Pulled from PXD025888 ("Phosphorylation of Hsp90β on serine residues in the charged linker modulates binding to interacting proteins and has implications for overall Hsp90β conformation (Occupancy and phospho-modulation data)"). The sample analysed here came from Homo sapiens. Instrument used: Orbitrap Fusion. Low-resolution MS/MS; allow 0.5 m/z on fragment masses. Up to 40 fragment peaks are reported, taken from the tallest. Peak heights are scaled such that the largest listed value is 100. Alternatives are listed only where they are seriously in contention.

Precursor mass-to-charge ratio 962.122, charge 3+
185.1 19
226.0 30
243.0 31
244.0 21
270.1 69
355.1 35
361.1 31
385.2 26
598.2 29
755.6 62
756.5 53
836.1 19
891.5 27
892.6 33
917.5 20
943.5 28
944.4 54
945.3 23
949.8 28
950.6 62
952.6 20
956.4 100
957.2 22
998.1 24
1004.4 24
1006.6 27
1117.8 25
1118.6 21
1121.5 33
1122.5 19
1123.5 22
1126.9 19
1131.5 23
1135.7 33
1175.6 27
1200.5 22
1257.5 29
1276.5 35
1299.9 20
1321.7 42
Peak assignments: y2 +DK[Label:13C(6)15N(2)] at 270.1, y3 +D at 385.2, y7 at 891.5, y8 +L at 1004.4, y10 +GN at 1175.6, y11 +T at 1276.5, y15^2 at 892.6, y16^2 +L at 949.8, y17^2 +N at 1006.6, y19^2 +EE at 1135.7, y20^2 +E at 1200.5, y21^2 +N at 1257.5, y22^2 +E at 1321.7, b2 +QN at 243.0, b2-NH3 at 226.0, b3-NH3 at 355.1, b5-NH3 at 598.2, p-H2O^3 at 956.4
First choice: QNENEEENLDK[Label:13C(6)15N(2)]EQTGNLK[Label:13C(6)15N(2)]QELDDK[Label:13C(6)15N(2)] - very strong, 99%
Mods: a heavy SILAC label on K11, a heavy SILAC label on K18 and a heavy SILAC label on K24
Chemical formula: C97[13C]18H186N28[15N]6O51
Calculated monoisotopic mass: 2883.3432 Da
From protein: ATP-dependent RNA helicase DDX24 (DDX24, Q9GZR7)
Position in protein: 353-376
Precursor neutral mass: 2883.344 Da